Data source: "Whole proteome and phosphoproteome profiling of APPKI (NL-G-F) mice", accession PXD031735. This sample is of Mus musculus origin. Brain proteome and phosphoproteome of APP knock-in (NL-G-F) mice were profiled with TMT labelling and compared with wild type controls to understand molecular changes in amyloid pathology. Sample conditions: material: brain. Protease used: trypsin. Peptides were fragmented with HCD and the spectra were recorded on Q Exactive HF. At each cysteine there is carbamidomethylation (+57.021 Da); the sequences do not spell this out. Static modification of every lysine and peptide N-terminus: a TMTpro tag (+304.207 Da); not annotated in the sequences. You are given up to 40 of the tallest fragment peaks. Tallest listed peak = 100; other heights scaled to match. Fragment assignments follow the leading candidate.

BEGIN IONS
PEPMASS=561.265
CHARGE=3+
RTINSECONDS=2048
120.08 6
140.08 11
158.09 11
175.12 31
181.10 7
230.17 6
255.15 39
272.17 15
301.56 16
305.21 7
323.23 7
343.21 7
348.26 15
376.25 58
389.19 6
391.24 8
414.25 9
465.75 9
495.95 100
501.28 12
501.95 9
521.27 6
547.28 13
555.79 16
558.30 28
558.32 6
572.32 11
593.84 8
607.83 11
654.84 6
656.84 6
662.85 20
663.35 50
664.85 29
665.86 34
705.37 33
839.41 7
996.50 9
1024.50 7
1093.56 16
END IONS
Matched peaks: 376.25 (b1), 255.15 (y2-NH3), 705.37 (y7), 175.12 (y1), 558.30 (y6), 272.17 (y2), 348.26 (a1), 501.28 (y5), 158.09 (y1-NH3), 465.75 (y9-H3PO4 2+), 414.25 (y4), 305.21 (tag ion), 343.21 (y3), 120.08 (imm. F)
Best hit: APT(ph)S(ph)RFGSAAPR
Confidence: very high, 99%
Also possible: nothing close
PTMs: phosphorylation on T3 and phosphorylation on S4 | Monoisotopic mass: 1680.7711 Da | Share of listed intensity explained: 40% | Cleavages seen: 8 of 11 | Source protein: Metabotropic glutamate receptor 2 (Grm2, Q14BI2) | Location: 830-841 | Measured neutral mass: 1680.773 Da | Order not fixed by the main ion series: P2-R5